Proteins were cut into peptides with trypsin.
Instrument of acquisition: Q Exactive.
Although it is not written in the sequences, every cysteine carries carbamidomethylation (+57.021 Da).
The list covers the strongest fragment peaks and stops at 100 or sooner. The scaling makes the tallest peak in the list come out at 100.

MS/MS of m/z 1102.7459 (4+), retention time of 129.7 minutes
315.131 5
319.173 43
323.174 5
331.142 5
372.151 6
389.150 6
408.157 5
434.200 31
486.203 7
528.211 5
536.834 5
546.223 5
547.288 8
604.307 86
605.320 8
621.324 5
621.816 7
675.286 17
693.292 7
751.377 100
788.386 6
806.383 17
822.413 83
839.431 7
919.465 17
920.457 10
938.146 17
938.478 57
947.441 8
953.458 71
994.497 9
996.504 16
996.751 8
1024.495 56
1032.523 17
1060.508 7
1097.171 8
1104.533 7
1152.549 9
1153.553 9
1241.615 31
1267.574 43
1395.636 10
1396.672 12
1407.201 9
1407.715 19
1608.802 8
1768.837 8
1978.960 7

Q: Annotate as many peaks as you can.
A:
m/z 315.131: int(DQA)
m/z 319.173: y(3)
m/z 331.142: int(QAM)
m/z 372.151: int(QDQ)
m/z 389.150: int(LDC)
m/z 408.157: int(MEF)
m/z 434.200: y(4)
m/z 486.203: int(PLDC)
m/z 528.211: b(5)-H2O
m/z 546.223: b(5)
m/z 547.288: y(5)
m/z 604.307: y(6)
m/z 675.286: b(6)-H2O
m/z 693.292: b(6)
m/z 751.377: y(7)
m/z 806.383: b(7)
m/z 822.413: y(8)
m/z 919.465: b(8)
m/z 953.458: y(9)
m/z 1024.495: y(10)
m/z 1152.549: y(11)
m/z 1153.553: y(11) M+1
m/z 1267.574: y(12)
m/z 1395.636: y(13)
m/z 1608.802: b(14)
m/z 1768.837: b(15)
m/z 1978.960: b(17)

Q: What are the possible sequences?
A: EGVMEFLLINHPLDCPICDQGGECDLQDQAMAFGLDGSR [0.99]

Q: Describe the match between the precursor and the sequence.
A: Calculated m/z 1102.7416 implies an error of +3.9 ppm.